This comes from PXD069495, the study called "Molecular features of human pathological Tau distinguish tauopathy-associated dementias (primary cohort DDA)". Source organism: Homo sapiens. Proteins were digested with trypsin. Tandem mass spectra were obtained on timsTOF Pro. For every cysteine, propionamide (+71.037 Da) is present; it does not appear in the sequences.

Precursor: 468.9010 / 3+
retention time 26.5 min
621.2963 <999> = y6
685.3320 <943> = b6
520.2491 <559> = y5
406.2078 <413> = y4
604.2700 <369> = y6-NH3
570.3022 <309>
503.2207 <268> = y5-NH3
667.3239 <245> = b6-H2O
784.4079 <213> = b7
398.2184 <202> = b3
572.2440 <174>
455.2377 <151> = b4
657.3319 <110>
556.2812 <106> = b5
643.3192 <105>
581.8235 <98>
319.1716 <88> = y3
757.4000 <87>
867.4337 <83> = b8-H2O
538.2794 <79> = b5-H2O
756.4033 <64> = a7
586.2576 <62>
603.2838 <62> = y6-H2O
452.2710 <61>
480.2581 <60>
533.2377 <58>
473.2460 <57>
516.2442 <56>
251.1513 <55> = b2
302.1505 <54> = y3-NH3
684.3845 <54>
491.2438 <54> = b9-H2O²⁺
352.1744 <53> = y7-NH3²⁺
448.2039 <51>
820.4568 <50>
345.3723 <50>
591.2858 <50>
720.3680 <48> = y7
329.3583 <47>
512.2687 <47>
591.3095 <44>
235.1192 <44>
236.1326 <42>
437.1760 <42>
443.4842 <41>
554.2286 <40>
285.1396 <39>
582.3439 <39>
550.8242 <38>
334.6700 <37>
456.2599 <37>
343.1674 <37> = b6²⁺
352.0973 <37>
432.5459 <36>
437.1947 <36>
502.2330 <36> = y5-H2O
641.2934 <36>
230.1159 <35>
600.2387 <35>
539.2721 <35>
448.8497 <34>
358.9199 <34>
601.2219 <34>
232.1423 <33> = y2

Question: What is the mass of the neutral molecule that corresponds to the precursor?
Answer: Result 1403.681 Da; calc: (m/z − 1.00728) × 3.

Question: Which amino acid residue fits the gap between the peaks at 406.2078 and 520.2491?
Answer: The spacing comes out at 114.0413. That corresponds to asparagine (N), residue mass 114.0429.

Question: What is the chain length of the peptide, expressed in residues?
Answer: Number of residues: 13.

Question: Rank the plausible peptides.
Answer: IHFGTEVTNSSGR
Estimated confidence: 0.99

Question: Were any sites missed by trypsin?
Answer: No, none.

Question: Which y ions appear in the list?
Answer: y2, y3, y4, y5, y6 and y7.